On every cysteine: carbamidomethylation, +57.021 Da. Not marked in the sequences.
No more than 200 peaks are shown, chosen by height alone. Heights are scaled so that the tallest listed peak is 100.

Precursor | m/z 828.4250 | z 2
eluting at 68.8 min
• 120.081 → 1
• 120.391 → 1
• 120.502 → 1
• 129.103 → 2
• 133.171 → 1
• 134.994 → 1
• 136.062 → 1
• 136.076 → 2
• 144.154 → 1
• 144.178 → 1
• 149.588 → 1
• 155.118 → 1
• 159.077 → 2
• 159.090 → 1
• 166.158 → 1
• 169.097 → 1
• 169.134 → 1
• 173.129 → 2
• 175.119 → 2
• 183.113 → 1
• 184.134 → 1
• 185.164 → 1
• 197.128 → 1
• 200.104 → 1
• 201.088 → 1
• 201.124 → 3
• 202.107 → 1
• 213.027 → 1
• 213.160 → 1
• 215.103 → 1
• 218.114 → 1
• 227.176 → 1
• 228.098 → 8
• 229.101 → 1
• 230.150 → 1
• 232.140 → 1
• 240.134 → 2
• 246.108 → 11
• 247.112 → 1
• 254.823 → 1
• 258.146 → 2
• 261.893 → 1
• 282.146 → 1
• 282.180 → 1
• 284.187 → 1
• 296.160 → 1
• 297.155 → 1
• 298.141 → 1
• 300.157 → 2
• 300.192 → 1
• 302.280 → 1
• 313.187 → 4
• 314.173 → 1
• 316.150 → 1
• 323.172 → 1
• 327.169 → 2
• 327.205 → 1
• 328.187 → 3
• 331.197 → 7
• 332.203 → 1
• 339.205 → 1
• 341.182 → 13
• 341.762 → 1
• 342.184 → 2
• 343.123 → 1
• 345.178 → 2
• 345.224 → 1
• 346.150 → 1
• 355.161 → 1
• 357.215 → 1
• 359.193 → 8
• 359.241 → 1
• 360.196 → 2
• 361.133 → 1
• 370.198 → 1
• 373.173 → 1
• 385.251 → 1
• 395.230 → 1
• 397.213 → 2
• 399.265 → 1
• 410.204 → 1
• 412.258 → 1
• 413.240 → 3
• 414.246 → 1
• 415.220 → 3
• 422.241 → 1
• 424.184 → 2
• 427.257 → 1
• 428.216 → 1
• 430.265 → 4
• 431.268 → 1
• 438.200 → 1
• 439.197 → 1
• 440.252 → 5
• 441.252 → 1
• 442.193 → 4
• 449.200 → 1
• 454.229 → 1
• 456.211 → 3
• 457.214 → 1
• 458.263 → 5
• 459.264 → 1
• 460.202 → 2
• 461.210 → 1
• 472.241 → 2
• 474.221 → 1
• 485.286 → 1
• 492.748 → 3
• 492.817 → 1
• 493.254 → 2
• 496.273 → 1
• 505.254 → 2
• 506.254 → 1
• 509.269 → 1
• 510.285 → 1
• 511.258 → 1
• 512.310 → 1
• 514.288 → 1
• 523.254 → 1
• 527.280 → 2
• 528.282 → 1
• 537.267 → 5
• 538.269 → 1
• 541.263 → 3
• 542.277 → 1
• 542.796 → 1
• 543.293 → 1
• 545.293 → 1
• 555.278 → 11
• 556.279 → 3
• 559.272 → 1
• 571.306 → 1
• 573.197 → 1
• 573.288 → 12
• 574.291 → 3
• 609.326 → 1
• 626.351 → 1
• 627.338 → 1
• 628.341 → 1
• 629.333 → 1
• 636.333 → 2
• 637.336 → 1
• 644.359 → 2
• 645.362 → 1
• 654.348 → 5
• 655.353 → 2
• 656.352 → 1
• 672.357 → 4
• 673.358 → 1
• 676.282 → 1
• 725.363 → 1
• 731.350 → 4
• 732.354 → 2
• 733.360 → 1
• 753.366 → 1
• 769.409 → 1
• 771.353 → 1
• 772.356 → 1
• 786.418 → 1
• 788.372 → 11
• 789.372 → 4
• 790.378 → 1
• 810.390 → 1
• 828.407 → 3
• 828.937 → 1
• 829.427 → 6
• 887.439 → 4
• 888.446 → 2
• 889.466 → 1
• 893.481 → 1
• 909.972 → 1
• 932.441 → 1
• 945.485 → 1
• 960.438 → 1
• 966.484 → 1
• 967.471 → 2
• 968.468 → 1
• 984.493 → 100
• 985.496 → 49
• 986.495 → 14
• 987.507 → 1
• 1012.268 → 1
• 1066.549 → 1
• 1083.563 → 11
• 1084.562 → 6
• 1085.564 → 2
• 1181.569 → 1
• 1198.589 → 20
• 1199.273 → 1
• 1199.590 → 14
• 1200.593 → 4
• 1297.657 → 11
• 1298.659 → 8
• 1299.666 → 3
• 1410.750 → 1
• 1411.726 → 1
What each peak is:
- y1, 175.119
- y2, 232.140
- y3, 345.224
- y4, 505.254
- y6, 731.350
- y7, 788.372
- y8, 887.439
- y9, 984.493
- y9^2+, 492.748
- y10, 1083.563
- y11, 1198.589
- y12, 1297.657
- y13, 1410.750
- b2, 159.077
- b3, 246.108
- b4, 359.193
- b5, 458.263
- b6, 573.288
- b7, 672.357
- b8, 769.409
- y7-NH3, 771.353
- y9-H2O, 966.484
- y9-NH3, 967.471
- y11-NH3, 1181.569
- b3-H2O, 228.098
- b4-H2O, 341.182
- b5-H2O, 440.252
- b6-H2O, 555.278
- b7-H2O, 654.348
- a3, 218.114
- a4, 331.197
- a5, 430.265
- a6, 545.293
- a7, 644.359
- int(VP-CO), 169.134
- int(SI-CO), 173.129
- int(SI-H2O), 183.113
- int(IV-CO), 185.164
- int(VP), 197.128
- int(SI), 201.124
- int(IV), 213.160
- int(VD), 215.103
- int(GSI-H2O), 240.134
- int(GSI), 258.146
- int(SIV-H2O), 282.180
- int(SIV), 300.192
- int(VDV), 314.173
- int(IVD), 328.187
- int(GSIV), 357.215
- int(SIVD), 415.220
- int(IVDV), 427.257
- b3-H2O isotope, 229.101
- b3 isotope, 247.112
- a4 isotope, 332.203
- b4-H2O isotope, 342.184
- b4 isotope, 360.196
- a5 isotope, 431.268
- b5-H2O isotope, 441.252
- b5 isotope, 459.264
- y9^2+ isotope, 493.254
- y4 isotope, 506.254
- b6-H2O isotope, 556.279
- b6 isotope, 574.291
- a7 isotope, 645.362
- b7-H2O isotope, 655.353
- b7-H2O 2nd isotope, 656.352
- b7 isotope, 673.358
- y6 isotope, 732.354
- y6 2nd isotope, 733.360
- y7-NH3 isotope, 772.356
- y7 isotope, 789.372
- y7 2nd isotope, 790.378
- y8 isotope, 888.446
- y9-NH3 isotope, 968.468
- y9 isotope, 985.496
- y9 2nd isotope, 986.495
- y9 3rd isotope, 987.507
- y10 isotope, 1084.562
- y10 2nd isotope, 1085.564
- y11 isotope, 1199.590
- y11 2nd isotope, 1200.593
- y12 isotope, 1298.659
- y12 2nd isotope, 1299.666
First choice: TGSIVDVPVGPECLGR
How sure: 0.99
Close rivals: none
Mods: only the fixed ones | Error: +0.4 ppm | Explained intensity: 79% | Backbone bonds with an ion: 13 of 15 | Precursor neutral mass: 1654.835 Da

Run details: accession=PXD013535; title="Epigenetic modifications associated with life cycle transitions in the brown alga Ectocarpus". This one is from Ectocarpus siliculosus. Sample conditions: strain: Ec32; material: histones from isolated nuclei; extract: acid-extracted histones, SDS-PAGE gel band, protease digest. Proteins were proteolysed with trypsin. Fragmentation was carried out by HCD, with Q Exactive HF-X as the instrument.